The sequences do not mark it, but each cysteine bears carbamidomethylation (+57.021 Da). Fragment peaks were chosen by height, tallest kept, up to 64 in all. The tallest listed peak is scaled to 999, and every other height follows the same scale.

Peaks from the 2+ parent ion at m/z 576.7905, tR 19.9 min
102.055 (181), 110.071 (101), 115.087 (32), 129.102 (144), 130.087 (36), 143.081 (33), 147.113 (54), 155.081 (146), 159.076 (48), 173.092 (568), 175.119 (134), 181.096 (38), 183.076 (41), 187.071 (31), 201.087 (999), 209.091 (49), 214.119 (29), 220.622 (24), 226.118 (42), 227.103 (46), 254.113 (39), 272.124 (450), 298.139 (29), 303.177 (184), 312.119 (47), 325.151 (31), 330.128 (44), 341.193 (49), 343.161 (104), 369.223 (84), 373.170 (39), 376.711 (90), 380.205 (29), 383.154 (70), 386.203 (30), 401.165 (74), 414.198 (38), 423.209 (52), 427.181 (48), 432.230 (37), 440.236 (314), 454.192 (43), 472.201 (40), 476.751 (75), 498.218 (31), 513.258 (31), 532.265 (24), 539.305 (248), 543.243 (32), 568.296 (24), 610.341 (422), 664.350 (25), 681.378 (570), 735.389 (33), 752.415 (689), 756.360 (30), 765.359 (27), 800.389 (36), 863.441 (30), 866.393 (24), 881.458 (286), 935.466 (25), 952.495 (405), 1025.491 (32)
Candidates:
* AEAEAAAVHGAR, probability 99%
Chemical formula: C47H77N17O17; Calculated mass: 1151.5683 Da; Bond coverage: 9 of 11; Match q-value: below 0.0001; Protein: RNA-binding protein 26 (RBM26, Q5T8P6); Location: 936-947; Residues whose order the peaks leave open: A1-E2, G10-A11
Peak identities:
- y1, 175.12
- y3, 303.18
- y4, 440.24
- y5, 539.31
- y6, 610.34
- y7, 681.38
- y7^2, 341.19
- y8, 752.42
- y8^2, 376.71
- y9, 881.46
- y10, 952.50
- y10^2, 476.75
- b2, 201.09
- b3, 272.12
- b4, 401.17
- b5, 472.20
- b6, 543.24
- y4-NH3, 423.21
- y7-NH3, 664.35
- y8-NH3, 735.39
- y9-H2O, 863.44
- y9-H2O^2, 432.23
- y10-NH3, 935.47
- y11-H2O^2, 532.27
- b2-H2O, 183.08
- b3-H2O, 254.11
- b4-H2O, 383.15
- b5-H2O, 454.19
- a2, 173.09
- a4, 373.17
- AA-CO internal, 115.09
- AA internal, 143.08
- AAA internal, 214.12
- EAE-H2O internal, 312.12
- EAE internal, 330.13
- AEAA internal, 343.16
- immonium E, 102.06
- immonium H, 110.07

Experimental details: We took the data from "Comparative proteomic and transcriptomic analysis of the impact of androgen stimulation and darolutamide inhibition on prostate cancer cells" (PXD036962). The biological material was derived from Homo sapiens. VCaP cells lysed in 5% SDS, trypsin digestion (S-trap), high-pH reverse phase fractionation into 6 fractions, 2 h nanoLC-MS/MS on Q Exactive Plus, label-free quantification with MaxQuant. The sample: strain: VCaP; material: prostate cancer cell line. The proteins were cleaved with trypsin. Data were collected with HCD fragmentation on Q Exactive Plus.